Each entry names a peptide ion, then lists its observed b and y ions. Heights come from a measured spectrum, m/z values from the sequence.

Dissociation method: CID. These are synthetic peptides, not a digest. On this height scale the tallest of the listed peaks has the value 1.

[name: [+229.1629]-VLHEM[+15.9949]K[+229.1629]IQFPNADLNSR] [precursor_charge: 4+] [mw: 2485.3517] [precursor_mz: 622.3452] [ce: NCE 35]
       MZ Intensity       ion
-----------------------------
  290.194     0.020      b3^2
  329.239     0.020        b1
  354.716     0.050      b4^2
  376.194     0.080        y3
  395.196     0.020      y7^2
  404.911     0.080      b6^3
  428.233     0.050      b5^2
  442.323     0.170        b2
  443.723     0.290      y8^2
  485.292     0.810      b8^3
  489.278     0.140        y4
  517.257     0.100      y9^2
  534.314     1.000      b9^3
  566.665     0.020     b10^3
  579.382     0.120        b3
  581.286     0.040     y10^2
  593.652     0.070     y13^3
  604.305     0.280        y5
  604.680     0.040     b11^3
  606.862     0.730      b6^2
  628.359     0.020     b12^3
  636.666     0.030     y14^3
  637.828     0.020     y11^2
  663.404     0.080      b7^2
  666.701     0.280     b13^3
  675.342     0.100        y6
  682.353     0.030     y15^3
  704.396     0.040     b14^3
  708.424     0.020        b4
  720.047     0.020     y16^3
  727.434     0.120      b8^2
  742.410     0.020     b15^3
  771.421     0.050     b16^3
  789.385     0.080        y7
  800.968     0.220      b9^2
  816.457     0.020     y12^2
  855.460     0.090        b5
  886.438     0.440        y8
  889.975     0.050     y13^2
  906.516     0.010     b11^2
  942.034     0.010     b12^2
  954.496     0.030     y14^2
 1033.506     0.080        y9
 1161.565     0.020       y10

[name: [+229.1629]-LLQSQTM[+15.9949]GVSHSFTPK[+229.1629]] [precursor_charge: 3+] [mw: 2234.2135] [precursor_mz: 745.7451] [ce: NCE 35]
       MZ Intensity       ion
-----------------------------
  343.254     0.041        b1
  376.276     0.245        y1
  456.338     0.061        b2
  473.328     0.592        y2
  516.787     0.061      y7^2
  566.322     0.061      y8^2
  574.376     0.184        y3
  584.397     0.082        b3
  594.832     0.061      y9^2
  668.350     0.082     y10^2
  671.429     0.102        b4
  714.379     0.918     b11^2
  718.874     1.000     y11^2
  721.445     0.286        y4
  757.895     0.041     b12^2
  799.488     0.102        b5
  808.477     0.326        y5
  826.419     0.041     y13^2
  831.430     0.306     b13^2
  881.953     0.286     b14^2
  890.448     0.020     y14^2
  900.535     0.041        b6
  930.480     0.041     b15^2
  945.536     0.082        y6
  946.991     0.082     y15^2
 1032.568     0.143        y7
 1047.571     0.041        b7
 1104.592     0.041        b8
 1203.661     0.082        b9
 1290.693     0.061       b10
 1335.693     0.061       y10

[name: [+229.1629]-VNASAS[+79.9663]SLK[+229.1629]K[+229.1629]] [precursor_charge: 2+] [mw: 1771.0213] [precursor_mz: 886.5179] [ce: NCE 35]
       MZ Intensity       ion
-----------------------------
  329.239     0.040        b1
  376.276     0.210        y1
  443.282     0.080        b2
  514.319     0.080        b3
  586.346     0.040      y6^2
  601.351     0.090        b4
  629.862     0.020      y7^2
  665.381     0.050      y8^2
  672.388     0.140        b5
  722.402     0.110      y9^2
  733.534     0.130        y2
  846.618     1.000        y3
  933.650     0.290        y4
 1039.502     0.010        b8
 1100.648     0.030        y5
 1258.717     0.040        y7
 1329.754     0.030        y8
 1396.760     0.110        b9
 1443.797     0.030        y9

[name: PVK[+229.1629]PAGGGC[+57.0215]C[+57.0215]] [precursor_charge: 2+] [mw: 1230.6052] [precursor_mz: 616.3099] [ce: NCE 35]
       MZ Intensity       ion
-----------------------------
  179.048     0.010        y1
  339.079     0.040        y2
  396.101     0.010        y3
  418.763     0.010      b7^2
  453.122     0.030        y4
  510.144     0.100        y5
  518.249     0.290      y8^2
  527.289     0.410      b9^2
  554.386     1.000        b3
  567.784     0.070      y9^2
  581.181     0.110        y6
  651.439     0.020        b4
  678.233     0.710        y7
  722.476     0.070        b5
  779.498     0.060        b6
  836.519     0.040        b7
  893.541     0.030        b8
 1035.491     0.030        y8
 1053.571     0.020        b9

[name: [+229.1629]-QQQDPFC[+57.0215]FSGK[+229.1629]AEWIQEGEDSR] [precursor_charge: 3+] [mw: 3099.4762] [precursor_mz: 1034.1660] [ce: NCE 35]
       MZ Intensity       ion
-----------------------------
  358.229     0.030        b1
  377.178     0.020        y3
  486.287     0.040        b2
  563.242     0.050        y5
  614.346     0.040        b3
  692.285     0.040        y6
  729.373     0.550        b4
  820.343     0.030        y7
  826.426     0.010        b5
  838.926     0.020     y12^2
  867.436     0.040     y13^2
  891.456     0.070     b11^2
  910.952     0.040     y14^2
  926.974     0.040     b12^2
  933.427     0.040        y8
  973.494     0.030        b6
  984.487     0.060     y15^2
  991.496     0.180     b13^2
 1064.502     0.020     y16^2
 1084.535     0.070     b14^2
 1119.506     0.080        y9
 1133.525     0.020        b7
 1138.036     0.010     y17^2
 1141.077     0.070     b15^2
 1186.563     1.000     y18^2
 1205.107     0.040     b16^2
 1244.076     0.010     y19^2
 1248.549     0.030       y10
 1269.628     0.100     b17^2
 1280.593     0.020        b8
 1298.139     0.020     b18^2
 1319.586     0.040       y11
 1362.660     0.050     b19^2
 1367.625     0.020        b9
 1372.135     0.020     y21^2
 1420.173     0.350     b20^2
 1424.647     0.010       b10
 1463.690     0.040     b21^2
 1820.898     0.010       y14